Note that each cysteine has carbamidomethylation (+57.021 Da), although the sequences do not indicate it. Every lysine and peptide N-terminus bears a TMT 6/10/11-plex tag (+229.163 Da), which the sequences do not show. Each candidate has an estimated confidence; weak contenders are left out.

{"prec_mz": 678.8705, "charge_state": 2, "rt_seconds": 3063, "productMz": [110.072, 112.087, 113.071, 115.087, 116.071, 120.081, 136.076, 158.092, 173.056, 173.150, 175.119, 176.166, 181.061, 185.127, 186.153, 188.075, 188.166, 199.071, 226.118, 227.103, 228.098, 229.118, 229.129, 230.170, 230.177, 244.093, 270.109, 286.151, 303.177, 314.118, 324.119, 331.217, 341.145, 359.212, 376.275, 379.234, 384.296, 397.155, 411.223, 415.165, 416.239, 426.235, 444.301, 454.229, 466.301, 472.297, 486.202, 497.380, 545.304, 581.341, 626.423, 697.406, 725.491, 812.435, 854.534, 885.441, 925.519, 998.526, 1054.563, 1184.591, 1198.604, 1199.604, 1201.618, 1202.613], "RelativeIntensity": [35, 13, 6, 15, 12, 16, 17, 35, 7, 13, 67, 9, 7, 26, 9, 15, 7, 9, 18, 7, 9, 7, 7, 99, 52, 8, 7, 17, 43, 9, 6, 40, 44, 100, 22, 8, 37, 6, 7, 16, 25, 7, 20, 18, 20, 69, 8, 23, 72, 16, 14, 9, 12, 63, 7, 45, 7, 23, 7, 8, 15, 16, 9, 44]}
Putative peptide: ELPQDLEGAR (prob. 99%)
Precursor error: +1.2 ppm | Bonds covered: 7 of 9 | Precursor neutral mass: 1355.726 Da | Order not fixed by the main ion series: P3-Q4, G8-A9
Peak annotations:
* 112.087 = immonium R-NH3
* 158.092 = y1-NH3
* 175.119 = y1
* 226.118 = int(PQ)
* 229.118 = int(DL)
* 229.129 = y2-NH3
* 230.170 = tag ion
* 244.093 = int(QD)
* 286.151 = y3-NH3
* 303.177 = y3
* 331.217 = a1
* 341.145 = int(PQD)
* 359.212 = b1
* 444.301 = a2
* 454.229 = int(LPQD)
* 472.297 = b2
* 545.304 = y5
* 697.406 = b4
* 812.435 = b5
* 885.441 = y8
* 925.519 = b6
* 998.526 = y9
* 1054.563 = b7

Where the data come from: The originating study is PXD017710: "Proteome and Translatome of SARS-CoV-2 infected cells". Species: Homo sapiens. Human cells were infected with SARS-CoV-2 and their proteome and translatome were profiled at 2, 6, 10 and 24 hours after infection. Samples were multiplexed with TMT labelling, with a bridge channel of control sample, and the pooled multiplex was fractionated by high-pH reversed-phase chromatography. Enzyme used for proteolysis: trypsin. Run on Q Exactive HF, fragmented with HCD.